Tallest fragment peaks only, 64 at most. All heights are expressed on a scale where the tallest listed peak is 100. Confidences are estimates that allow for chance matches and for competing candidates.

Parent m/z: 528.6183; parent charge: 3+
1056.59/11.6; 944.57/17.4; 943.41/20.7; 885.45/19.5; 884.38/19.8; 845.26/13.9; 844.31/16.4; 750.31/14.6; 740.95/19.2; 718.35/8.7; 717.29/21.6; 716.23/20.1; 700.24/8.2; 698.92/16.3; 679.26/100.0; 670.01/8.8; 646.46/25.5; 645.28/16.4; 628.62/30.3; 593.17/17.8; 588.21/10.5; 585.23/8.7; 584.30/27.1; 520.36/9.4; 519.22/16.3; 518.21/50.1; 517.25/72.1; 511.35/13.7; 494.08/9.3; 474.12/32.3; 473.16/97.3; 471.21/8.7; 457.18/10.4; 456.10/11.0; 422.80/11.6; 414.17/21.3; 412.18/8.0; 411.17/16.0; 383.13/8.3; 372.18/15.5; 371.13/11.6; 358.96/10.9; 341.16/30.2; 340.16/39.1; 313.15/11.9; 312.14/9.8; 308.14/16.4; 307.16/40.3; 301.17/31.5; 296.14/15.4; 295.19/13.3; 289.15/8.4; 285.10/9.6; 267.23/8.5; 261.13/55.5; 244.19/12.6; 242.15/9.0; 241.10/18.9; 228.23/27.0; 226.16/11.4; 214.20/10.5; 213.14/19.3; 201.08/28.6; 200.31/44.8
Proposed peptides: {"NITAQIVKQDPDNK": "99%"}
Molecular formula: C67H114N20O24 | Mass error: +1.0 ppm | Intensity explained: 35% | Cleavages seen: 9 of 13 | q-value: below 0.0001 | Protein match: High-affinity zinc uptake system protein ZnuA (znuA, O34966) | Location: 162-175 | Order not shown by the fragments: N1-I2, A4-Q5, P11-D12, N13-K14
Assigned peaks:
261.13	y2
473.16	y4
588.21	y5
716.23	y6
844.31	y7
422.80	y7++
943.41	y8
1056.59	y9
628.62	y11++
679.26	y12++
371.13	b7++
312.14	b3-NH3
383.13	b4-NH3
301.17	a3
372.18	a4
474.12	y4 M+1

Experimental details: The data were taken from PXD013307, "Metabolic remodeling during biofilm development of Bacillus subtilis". Source organism: Bacillus subtilis subsp. subtilis NCIB 3610 = ATCC 6051 = DSM 10. The sample: strain: NCIB 3610; material: pellicle biofilm cells; time: 32 h. Protease: trypsin. Acquired with HCD fragmentation. Fragment tolerance: 0.5 m/z.